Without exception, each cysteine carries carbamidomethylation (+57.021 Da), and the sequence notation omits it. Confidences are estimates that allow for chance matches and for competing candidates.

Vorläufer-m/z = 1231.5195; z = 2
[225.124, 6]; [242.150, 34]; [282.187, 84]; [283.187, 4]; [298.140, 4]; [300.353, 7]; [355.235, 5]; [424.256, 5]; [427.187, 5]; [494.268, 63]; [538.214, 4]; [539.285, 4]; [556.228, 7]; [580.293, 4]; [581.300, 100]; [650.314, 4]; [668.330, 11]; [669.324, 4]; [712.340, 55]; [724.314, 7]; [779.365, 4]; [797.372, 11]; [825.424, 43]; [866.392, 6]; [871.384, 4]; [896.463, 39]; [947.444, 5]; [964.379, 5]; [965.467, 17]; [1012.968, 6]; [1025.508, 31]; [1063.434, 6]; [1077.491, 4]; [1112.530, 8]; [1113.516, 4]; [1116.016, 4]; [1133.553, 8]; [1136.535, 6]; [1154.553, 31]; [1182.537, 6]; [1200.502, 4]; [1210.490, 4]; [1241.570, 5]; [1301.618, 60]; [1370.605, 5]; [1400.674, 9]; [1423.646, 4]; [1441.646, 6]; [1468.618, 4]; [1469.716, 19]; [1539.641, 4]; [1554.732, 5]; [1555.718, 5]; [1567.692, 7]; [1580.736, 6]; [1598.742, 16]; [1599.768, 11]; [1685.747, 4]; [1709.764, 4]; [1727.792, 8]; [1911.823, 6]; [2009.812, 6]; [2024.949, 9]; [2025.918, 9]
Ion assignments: 225.124 = b2-NH3; 242.150 = b2; 282.187 = y2; 355.235 = b3; 424.256 = b4-H3PO4; 494.268 = y4; 539.285 = b5-H3PO4; 581.300 = y5; 668.330 = b6-H3PO4; 712.340 = y6; 797.372 = b7-H3PO4; 825.424 = y7; 896.463 = y8; 1025.508 = y9; 1063.434 = b9-H3PO4; 1136.535 = y10-H2O; 1154.553 = y10; 1182.537 = precursor-H3PO4^2; 1301.618 = y11; 1400.674 = y12; 1469.716 = y13-H3PO4; 1539.641 = b13-H3PO4; 1567.692 = y13; 1598.742 = y14-H3PO4; 1727.792 = y15-H3PO4; 2009.812 = y17-H3PO4
Possible sequences:
* LQLS[Phospho]DEES[Phospho]VFEEALMSPDTR[Label:13C(6)] - confident
Modifications: phosphorylation on S4, phosphorylation on S8 and a heavy SILAC label on R20
Formula: C91[13C]6H156N24O44P2S
Calculated mass: 2461.0104 Da
Explained intensity: 76%
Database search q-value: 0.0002
From protein: Pleckstrin homology-like domain family B member 2 (PHLDB2, Q86SQ0)
Protein positions: 486-505
Observed mass: 2461.024 Da
Residues the ladder does not order: L1-Q2, S4-E7, P17-D18, T19-R20

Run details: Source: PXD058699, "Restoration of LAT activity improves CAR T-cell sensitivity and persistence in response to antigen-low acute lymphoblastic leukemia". Biological source: Homo sapiens. Sample conditions: strain: Jurkat (CD22BBz CAR clone) co-incubated with NALM6; material: cells; time: 15 min co-incubation; extract: phosphopeptides (TiO2 and Fe-NTA enrichment); fraction: high pH fraction 11. The proteins underwent trypsin digestion. Instrument used: Q Exactive HF-X. Fragmentation used: HCD.